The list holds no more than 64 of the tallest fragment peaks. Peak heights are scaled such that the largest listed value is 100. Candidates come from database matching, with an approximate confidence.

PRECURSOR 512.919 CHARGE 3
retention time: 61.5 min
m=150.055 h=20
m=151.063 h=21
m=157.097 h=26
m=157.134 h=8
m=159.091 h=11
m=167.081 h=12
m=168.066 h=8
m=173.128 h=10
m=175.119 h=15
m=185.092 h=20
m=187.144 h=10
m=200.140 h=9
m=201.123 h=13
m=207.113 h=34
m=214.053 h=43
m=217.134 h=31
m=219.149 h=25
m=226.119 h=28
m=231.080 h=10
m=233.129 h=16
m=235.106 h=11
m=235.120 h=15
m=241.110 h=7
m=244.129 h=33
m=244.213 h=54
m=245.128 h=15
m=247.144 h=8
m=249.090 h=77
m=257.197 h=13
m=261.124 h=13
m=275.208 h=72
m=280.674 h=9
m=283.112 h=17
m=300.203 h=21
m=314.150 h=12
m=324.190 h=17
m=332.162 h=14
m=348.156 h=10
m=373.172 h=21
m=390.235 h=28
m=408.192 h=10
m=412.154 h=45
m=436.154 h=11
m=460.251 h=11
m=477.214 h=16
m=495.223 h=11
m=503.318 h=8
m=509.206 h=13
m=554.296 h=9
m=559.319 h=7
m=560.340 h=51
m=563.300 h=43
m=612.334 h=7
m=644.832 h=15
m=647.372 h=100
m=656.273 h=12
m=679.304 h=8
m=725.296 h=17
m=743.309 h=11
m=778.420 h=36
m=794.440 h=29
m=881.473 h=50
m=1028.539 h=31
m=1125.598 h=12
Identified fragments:
275.208: y2 +KK
390.235: y3 +D
503.318: y4 +I
560.340: y5 +G
280.674: y5^2+
647.372: y6 +S
324.190: y6^2+
794.440: y7 +F
881.473: y8 +S
1028.539: y9 +F
1125.598: y10 +P
563.300: y10^2+
644.832: y11^2+ +Y
249.090: b2 +TM[+15.9949]
412.154: b3 +Y
509.206: b4 +P
656.273: b5 +F
743.309: b6 +S
257.197: y2-H2O
554.296: y10-H2O^2+
185.092: b2-CH4SO
231.080: b2-H2O
348.156: b3-CH4SO
679.304: b6-CH4SO
725.296: b6-H2O
207.113: int. FS-CO
217.134: int. PF-CO
233.129: int. YP-CO
235.106: int. FS
244.129: int. DK
245.128: int. PF
261.124: int. YP
314.150: int. PFS-H2O
332.162: int. PFS
373.172: int. SGID
408.192: int. YPF
495.223: int. YPFS
Best hit: TM[+15.9949]YPFSFSGIDKK [99%]
Modified residues: oxidation on M2
Molecular formula: C71H105N15O21S
Calculated mass: 1535.7330 Da
Matched intensity: 66%
Cleavages seen: 10 of 12
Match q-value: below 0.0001
From protein: Vacuolar sorting protein 26, putative (EHI_062490, A0A8U0WP80)
Measured neutral mass: 1535.735 Da

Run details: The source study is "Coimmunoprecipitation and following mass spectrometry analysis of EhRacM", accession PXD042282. The material is from Entamoeba histolytica HM-1:IMSS. Sample conditions: strain: HM-1:IMSS; material: trophozoites; genotype: HA-EhRacM overexpression; treatment: DSP crosslinking; medium: BIS medium; extract: anti-HA co-immunoprecipitation eluate. Protease used: trypsin. Data acquired on Orbitrap Fusion Lumos.